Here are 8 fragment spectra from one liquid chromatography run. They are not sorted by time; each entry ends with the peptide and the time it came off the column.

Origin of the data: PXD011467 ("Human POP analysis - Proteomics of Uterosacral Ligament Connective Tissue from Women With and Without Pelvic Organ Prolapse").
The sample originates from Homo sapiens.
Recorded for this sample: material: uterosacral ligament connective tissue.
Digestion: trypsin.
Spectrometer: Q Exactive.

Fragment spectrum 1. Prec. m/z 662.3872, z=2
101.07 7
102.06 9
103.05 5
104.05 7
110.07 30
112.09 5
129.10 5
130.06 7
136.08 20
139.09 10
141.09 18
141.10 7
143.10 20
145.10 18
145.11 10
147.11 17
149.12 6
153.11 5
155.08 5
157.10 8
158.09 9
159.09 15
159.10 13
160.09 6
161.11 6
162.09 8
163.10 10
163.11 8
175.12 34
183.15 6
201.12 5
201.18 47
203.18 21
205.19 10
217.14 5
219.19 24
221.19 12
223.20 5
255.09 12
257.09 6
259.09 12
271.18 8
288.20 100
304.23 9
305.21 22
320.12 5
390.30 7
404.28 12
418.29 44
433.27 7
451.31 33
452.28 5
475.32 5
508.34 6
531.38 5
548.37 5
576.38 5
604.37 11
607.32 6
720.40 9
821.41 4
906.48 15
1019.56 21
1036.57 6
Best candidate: [iTRAQ8plex]-LWLGFDLR [secure, 98%]
Fragment ions:
112.09	R-NH3 immonium
158.09	y1-NH3
159.09	W immonium
175.12	y1
271.18	y2-NH3
288.20	y2
320.12	int. GFD
390.30	a1
418.29	b1
576.38	a2
604.37	b2
607.32	y5
720.40	y6
906.48	y7
1036.57	b6
RT (min): 76.2

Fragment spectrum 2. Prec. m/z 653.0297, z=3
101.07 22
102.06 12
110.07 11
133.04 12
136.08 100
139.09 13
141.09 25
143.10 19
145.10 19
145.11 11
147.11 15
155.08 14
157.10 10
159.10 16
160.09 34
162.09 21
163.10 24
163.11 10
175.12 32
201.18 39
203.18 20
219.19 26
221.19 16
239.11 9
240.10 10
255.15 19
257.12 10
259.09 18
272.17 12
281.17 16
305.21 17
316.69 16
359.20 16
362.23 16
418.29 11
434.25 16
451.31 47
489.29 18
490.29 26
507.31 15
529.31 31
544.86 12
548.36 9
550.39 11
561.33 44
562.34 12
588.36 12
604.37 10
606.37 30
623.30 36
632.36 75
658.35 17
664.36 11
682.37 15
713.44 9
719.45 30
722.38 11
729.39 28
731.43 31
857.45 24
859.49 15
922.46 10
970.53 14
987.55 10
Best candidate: [iTRAQ8plex]-GQAAVQQLQAEGLSPR [secure, 99%]
Fragment ions:
101.07	Q immonium
102.06	E immonium
175.12	y1
255.15	y2-NH3
272.17	y2
359.20	y3
362.23	b1
490.29	b2
529.31	y5
561.33	b3
604.37	a4
632.36	b4
658.35	y6
729.39	y7
731.43	b5
857.45	y8
859.49	b6
970.53	y9
987.55	b7
RT (min): 46.0

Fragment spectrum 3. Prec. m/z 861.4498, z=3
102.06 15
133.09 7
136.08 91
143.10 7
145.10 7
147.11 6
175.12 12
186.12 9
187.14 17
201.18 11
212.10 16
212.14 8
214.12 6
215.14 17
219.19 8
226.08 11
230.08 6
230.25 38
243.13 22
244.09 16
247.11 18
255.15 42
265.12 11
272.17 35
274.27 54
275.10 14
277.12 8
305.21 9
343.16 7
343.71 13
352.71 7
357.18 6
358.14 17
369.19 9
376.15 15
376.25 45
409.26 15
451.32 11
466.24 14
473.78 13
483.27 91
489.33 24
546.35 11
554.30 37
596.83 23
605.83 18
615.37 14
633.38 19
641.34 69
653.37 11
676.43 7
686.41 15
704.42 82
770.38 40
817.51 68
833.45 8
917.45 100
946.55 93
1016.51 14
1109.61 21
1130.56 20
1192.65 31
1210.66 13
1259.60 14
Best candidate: [iTRAQ8plex]-ALGSAIEYTIENVFESAPNPR [secure, 99%]
Fragment ions:
102.06	E immonium
136.08	Y immonium
175.12	y1
186.12	int. NV-CO
187.14	int. TI-CO
212.10	int. PN
214.12	int. NV
215.14	int. TI
226.08	int. EN-H2O
243.13	int. IE
244.09	int. EN
247.11	int. YT-H2O
255.15	y2-NH3
265.12	int. YT
272.17	y2
277.12	int. FE
305.21	intact tag
343.16	int. ENV
357.18	int. IEN
369.19	y3-NH3
376.25	b1
466.24	y4-NH3
483.27	y4
489.33	b2
546.35	b3
554.30	y5
615.37	b4-H2O
633.38	b4
641.34	y6
676.43	a5
686.41	b5-H2O
704.42	b5
770.38	y7
817.51	b6
917.45	y8
946.55	b7
1016.51	y9
1109.61	b8
1130.56	y10
1192.65	b9-H2O
1210.66	b9
1259.60	y11
RT (min): 104.6

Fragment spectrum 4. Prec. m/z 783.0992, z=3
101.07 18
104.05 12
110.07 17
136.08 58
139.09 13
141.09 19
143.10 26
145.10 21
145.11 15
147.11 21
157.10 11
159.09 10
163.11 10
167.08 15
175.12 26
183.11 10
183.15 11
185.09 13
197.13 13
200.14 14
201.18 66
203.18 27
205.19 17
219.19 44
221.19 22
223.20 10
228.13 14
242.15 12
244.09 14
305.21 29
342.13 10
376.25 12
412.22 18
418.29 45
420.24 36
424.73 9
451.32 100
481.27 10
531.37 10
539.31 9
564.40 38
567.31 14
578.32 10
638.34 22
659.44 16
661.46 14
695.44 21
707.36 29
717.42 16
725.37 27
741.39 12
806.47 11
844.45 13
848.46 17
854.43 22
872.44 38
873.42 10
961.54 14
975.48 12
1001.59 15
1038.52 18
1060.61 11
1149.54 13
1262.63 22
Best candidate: [iTRAQ8plex]-DFASFPSINLQQMLK[iTRAQ8plex] [secure, 99%]
Fragment ions:
101.07	Q immonium
104.05	M immonium
305.21	intact tag
420.24	b1
451.32	y1
539.31	a2
564.40	y2
567.31	b2
638.34	b3
695.44	y3
707.36	b4-H2O
725.37	b4
806.47	y4-NH3
844.45	a5
854.43	b5-H2O
872.44	b5
1038.52	b7-H2O
RT (min): 78.6

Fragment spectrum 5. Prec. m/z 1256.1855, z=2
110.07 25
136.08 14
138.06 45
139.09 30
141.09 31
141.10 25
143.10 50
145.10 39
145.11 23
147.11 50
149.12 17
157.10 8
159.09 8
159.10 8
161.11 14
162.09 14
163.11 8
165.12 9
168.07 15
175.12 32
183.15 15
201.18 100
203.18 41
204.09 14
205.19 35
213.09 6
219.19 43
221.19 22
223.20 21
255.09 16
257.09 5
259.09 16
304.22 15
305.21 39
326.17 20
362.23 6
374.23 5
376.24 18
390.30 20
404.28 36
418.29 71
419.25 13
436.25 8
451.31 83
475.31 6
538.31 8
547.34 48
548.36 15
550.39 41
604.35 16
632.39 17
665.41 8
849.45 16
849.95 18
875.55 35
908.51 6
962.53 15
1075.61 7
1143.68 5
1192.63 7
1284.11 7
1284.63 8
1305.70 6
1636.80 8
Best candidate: [iTRAQ8plex]-LEGPFNIESVMDPIDVK[iTRAQ8plex] [secure, 99%]
Fragment ions:
305.21	intact tag
326.17	int. DPI
390.30	a1
418.29	b1
451.31	y1
547.34	b2
550.39	y2
604.35	b3
665.41	y3
875.55	y5
962.53	b6
1075.61	b7
1636.80	b12
RT (min): 79.9

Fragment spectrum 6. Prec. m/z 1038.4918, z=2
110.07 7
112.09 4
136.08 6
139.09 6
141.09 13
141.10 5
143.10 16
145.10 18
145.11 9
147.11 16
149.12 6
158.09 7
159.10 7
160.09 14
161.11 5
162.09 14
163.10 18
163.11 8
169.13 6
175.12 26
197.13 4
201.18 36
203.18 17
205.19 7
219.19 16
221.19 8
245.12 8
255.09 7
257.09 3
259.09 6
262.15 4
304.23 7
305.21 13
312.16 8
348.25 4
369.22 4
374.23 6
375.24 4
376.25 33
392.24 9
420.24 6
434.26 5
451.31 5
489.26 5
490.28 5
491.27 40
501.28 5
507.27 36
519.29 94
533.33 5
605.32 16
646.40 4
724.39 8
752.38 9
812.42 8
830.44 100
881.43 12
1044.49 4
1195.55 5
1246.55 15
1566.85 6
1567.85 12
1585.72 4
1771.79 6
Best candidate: [iTRAQ8plex]-ADNFEYSDPVDGSISR [secure, 99%]
Fragment ions:
112.09	R-NH3 immonium
136.08	Y immonium
158.09	y1-NH3
169.13	int. PV-CO
175.12	y1
197.13	int. PV
245.12	y2-NH3
262.15	y2
312.16	int. DPV
348.25	a1
375.24	y3
376.25	b1
491.27	b2
501.28	y5-H2O
519.29	y5
605.32	b3
724.39	a4
752.38	b4
812.42	y8-H2O
830.44	y8
881.43	b5
1044.49	b6
1195.55	y11
1246.55	b8
1585.72	y14
RT (min): 45.0

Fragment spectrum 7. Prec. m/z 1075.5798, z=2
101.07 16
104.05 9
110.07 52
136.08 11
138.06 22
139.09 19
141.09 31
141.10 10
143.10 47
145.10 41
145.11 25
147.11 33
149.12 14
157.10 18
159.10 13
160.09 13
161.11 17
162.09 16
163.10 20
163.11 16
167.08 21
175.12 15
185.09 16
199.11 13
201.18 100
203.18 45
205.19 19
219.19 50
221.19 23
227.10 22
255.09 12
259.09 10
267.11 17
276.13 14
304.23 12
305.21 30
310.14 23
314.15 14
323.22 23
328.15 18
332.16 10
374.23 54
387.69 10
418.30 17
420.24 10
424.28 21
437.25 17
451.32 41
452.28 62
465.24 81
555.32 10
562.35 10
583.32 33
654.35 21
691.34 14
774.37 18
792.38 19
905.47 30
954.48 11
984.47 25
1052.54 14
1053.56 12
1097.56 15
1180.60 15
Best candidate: [iTRAQ8plex]-FMATNDLMTELQK[iTRAQ8plex] [secure, 99%]
Fragment ions:
101.07	Q immonium
104.05	M immonium
424.28	a1
451.32	y1
452.28	b1
555.32	a2
562.35	y2-NH3
583.32	b2
654.35	b3
984.47	b6
1097.56	b7
RT (min): 67.5

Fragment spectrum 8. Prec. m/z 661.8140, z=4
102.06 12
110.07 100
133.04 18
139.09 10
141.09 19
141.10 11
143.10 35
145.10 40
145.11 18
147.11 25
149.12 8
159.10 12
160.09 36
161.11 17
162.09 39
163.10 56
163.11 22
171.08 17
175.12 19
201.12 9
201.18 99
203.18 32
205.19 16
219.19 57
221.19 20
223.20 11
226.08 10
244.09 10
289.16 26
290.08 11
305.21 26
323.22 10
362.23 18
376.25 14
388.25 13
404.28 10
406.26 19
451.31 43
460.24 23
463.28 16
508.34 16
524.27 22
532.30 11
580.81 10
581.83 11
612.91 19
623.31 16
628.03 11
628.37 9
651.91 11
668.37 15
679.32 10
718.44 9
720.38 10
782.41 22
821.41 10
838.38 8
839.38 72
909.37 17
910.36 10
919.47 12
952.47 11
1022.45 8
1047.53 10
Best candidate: [iTRAQ8plex]-TGC[Carbamidomethyl]TDINEC[Carbamidomethyl]EIGAHNC[Carbamidomethyl]GK[iTRAQ8plex] [secure, 99%]
Fragment ions:
102.06	E immonium
110.07	H immonium
133.04	C(cam) immonium
305.21	intact tag
406.26	b1
451.31	y1
460.24	y5++
463.28	b2
508.34	y2
524.27	y7++
580.81	y8++
623.31	b3
668.37	y3
782.41	y4
838.38	y12-NH3++
839.38	b5
919.47	y5
952.47	b6
1047.53	y7
RT (min): 30.1